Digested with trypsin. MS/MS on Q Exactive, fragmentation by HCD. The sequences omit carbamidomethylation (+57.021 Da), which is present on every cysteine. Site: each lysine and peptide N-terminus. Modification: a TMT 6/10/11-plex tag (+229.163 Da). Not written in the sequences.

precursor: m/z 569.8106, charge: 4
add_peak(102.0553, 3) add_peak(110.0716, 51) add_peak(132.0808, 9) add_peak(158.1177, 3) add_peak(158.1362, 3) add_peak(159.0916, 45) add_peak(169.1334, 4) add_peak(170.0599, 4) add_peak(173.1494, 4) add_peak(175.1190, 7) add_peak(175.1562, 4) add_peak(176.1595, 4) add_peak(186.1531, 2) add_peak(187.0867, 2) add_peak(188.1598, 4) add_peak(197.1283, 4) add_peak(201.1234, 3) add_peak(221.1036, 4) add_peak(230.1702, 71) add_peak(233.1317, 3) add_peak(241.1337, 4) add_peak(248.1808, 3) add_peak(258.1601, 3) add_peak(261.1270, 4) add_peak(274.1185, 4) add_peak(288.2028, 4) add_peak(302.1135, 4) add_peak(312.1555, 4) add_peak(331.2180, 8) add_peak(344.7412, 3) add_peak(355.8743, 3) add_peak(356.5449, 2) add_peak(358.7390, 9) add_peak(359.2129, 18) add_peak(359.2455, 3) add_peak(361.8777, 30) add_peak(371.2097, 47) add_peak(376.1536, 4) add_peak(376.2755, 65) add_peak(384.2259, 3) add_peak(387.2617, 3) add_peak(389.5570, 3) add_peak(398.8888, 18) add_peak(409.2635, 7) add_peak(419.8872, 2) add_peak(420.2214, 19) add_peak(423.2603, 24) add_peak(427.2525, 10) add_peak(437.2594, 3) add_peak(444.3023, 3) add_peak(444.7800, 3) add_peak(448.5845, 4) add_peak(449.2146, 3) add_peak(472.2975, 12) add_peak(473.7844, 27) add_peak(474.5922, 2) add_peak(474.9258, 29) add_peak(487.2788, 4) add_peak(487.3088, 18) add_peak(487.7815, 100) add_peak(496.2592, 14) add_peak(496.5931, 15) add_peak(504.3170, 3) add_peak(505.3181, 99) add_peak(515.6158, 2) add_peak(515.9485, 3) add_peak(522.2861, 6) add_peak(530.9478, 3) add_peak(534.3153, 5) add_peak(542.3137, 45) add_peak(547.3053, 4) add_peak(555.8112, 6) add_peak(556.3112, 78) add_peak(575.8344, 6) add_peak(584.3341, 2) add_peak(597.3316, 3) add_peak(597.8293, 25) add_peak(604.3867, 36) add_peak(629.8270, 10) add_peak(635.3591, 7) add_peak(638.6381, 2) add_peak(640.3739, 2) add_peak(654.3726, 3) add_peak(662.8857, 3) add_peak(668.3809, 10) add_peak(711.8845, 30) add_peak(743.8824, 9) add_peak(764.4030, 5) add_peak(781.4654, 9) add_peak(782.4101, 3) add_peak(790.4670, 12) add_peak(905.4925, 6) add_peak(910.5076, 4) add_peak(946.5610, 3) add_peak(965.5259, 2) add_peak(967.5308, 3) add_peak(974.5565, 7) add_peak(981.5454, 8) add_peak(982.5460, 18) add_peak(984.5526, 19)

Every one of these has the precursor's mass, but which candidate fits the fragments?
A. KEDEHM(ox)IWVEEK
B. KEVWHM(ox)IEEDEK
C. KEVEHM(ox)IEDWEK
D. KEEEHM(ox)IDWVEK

D, that is, KEEEHM(ox)IDWVEK. b and y ion matches: 3 for A, 4 for B, 3 for C and 15 for D.

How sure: 99%
Fragment annotation: 102.0553 = imm E | 110.0716 = imm H | 159.0916 = imm W | 230.1702 = intact tag | 233.1317 = internal M(ox)I-CO | 261.1270 = internal M(ox)I | 274.1185 = internal DW-CO | 302.1135 = internal DW | 358.7390 = b2 2+ | 359.2455 = y1-NH3 | 371.2097 = b5 3+ | 376.1536 = internal M(ox)ID | 376.2755 = y1 | 420.2214 = b6 3+ | 423.2603 = b3 2+ | 487.3088 = y2-H2O | 487.7815 = b4 2+ | 496.2592 = b8 3+ | 496.5931 = b8 3+ isotope | 505.3181 = y2 | 547.3053 = b5-H2O 2+ | 556.3112 = b5 2+ | 604.3867 = y3 | 629.8270 = b6 2+ | 743.8824 = b8 2+ | 790.4670 = y4 | 905.4925 = y5 | 946.5610 = a4 | 974.5565 = b4